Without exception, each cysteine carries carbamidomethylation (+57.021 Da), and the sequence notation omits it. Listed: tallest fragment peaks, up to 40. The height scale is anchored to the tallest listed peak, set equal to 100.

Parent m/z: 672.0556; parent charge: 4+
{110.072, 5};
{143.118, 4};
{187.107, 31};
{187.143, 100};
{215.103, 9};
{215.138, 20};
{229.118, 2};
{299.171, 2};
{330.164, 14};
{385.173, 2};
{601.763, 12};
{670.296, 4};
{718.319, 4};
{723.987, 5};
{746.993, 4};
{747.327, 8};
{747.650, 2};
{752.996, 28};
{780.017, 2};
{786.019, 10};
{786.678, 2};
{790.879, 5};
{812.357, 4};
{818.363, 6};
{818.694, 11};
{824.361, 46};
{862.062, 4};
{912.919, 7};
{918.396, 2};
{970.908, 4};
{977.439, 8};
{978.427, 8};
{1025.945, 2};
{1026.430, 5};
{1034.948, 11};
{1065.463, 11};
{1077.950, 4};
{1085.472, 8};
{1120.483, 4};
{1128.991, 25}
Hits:
#1 TLDVSTDEEDKIHHSSESKDDQGL: confident
Formula: C109H173N31O48; Theoretical neutral mass: 2684.2049 Da; Error: -4.3 ppm; Cleavages seen: 13 of 23; Taxon: Homo sapiens; Residues whose order the peaks leave open: E9-D10, K11-I12, S16-L24
Peak annotations:
* 187.143 = a2
* 824.361 = y22^3
* 187.107 = int VS
* 752.996 = y20^3
* 1128.991 = y20^2
* 215.138 = b2
* 330.164 = b3
* 601.763 = y11^2
* 1034.948 = y18^2
* 1065.463 = y10
* 786.019 = y21^3
* 215.103 = int DV
* 1085.472 = y19^2
* 978.427 = y9
* 977.439 = y17^2
* 912.919 = y16^2
* 723.987 = y19^3
* 1026.430 = y18-NH3^2
* 790.879 = y14^2
* 110.072 = imm H
* 1120.483 = y20-NH3^2
* 862.062 = y23^3
* 670.296 = y12^2
* 718.319 = y13-NH3^2
* 1025.945 = y18-H2O^2
* 229.118 = int LD
* 299.171 = y3-H2O

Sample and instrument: Taxon: Homo sapiens. MS2 fragmentation method: HCD.